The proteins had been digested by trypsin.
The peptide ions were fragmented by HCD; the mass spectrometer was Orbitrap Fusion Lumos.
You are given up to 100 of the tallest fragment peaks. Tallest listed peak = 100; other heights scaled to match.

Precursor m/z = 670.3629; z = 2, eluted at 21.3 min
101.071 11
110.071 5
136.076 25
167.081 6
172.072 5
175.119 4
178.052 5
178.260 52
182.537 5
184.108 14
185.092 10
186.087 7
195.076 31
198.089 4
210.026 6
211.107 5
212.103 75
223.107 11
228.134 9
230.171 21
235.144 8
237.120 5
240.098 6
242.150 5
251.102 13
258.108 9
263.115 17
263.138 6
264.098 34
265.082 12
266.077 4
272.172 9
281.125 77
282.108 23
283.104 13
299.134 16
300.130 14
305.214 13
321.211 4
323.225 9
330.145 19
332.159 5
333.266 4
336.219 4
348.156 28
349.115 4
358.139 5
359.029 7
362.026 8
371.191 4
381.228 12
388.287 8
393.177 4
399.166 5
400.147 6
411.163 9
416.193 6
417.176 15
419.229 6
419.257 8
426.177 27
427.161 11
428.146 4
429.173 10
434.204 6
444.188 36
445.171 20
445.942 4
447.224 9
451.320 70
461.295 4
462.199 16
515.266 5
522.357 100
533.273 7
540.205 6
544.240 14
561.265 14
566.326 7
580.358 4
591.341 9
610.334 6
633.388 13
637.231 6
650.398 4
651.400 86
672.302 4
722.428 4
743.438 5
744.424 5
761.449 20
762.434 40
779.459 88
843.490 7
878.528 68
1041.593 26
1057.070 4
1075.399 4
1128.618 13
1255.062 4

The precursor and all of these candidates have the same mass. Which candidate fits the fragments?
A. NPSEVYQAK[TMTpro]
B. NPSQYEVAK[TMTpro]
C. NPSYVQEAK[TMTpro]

Best fit: C

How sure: 99%
Interpreted peaks: y(1) (451.320); y(2) (522.357); y(3) (651.400); y(4) (779.459); y(5) (878.528); y(6) (1041.593); y(7) (1128.618); b(2) (212.103); b(3) (299.134); b(4) (462.199); b(5) (561.265); y(3)-H2O (633.388); y(4)-H2O (761.449); y(4)-NH3 (762.434); y(4)-H2O++ (381.228); b(2)-NH3 (195.076); b(3)-H2O (281.125); b(3)-NH3 (282.108); b(4)-H2O (444.188); b(4)-NH3 (445.171); b(5)-NH3 (544.240); b(6)-NH3 (672.302); a(2) (184.108); a(4) (434.204); a(5) (533.273); int PS-H2O (167.081); int PS (185.092); int SY-CO (223.107); int VQ (228.134); int YV-CO (235.144); int QE-H2O (240.098); int SY (251.102); int QE (258.108); int YV (263.138); int PSY-H2O (330.145); int PSY (348.156); int PSYV (447.224); immonium Q (101.071); immonium Y (136.076); cleaved tag (305.214)